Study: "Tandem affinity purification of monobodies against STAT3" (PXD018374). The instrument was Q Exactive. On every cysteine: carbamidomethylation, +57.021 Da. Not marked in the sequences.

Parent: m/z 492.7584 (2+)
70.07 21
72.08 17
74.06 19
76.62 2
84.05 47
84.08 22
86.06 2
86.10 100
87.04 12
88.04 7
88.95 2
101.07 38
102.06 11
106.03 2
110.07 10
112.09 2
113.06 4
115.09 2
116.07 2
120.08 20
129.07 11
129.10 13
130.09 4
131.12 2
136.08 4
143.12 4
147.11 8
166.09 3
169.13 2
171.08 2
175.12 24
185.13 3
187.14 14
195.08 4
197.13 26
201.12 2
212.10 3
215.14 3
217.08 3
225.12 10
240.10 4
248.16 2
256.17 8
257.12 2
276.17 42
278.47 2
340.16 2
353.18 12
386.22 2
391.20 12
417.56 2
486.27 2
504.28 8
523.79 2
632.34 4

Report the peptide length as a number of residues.
Residues: 8.

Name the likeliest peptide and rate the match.
[Gln->pyro-Glu]-QLQQLDTR, almost certain, 99%

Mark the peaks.
175.12 y1 | 276.17 y2 | 391.20 y3 | 504.28 y4 | 632.34 y5 | 225.12 b2 | 353.18 b3 | 486.27 y4-H2O | 84.05 a1 | 197.13 a2 | 217.08 internal-DT | 257.12 internal-QQ | 74.06 immonium T | 86.10 immonium L/I | 88.04 immonium D | 101.07 immonium Q | 112.09 immonium R-NH3

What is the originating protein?
Signal transducer and activator of transcription 3 (STAT3, P40763), residues 6 to 13.

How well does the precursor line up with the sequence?
The calculated m/z comes out at 492.7591, for an error of -1.4 ppm.

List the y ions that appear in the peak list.
y1, y2, y3, y4 and y5.

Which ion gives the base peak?
At m/z 86.10 the ion is immonium L/I, which denotes the immonium ion of leucine or isoleucine.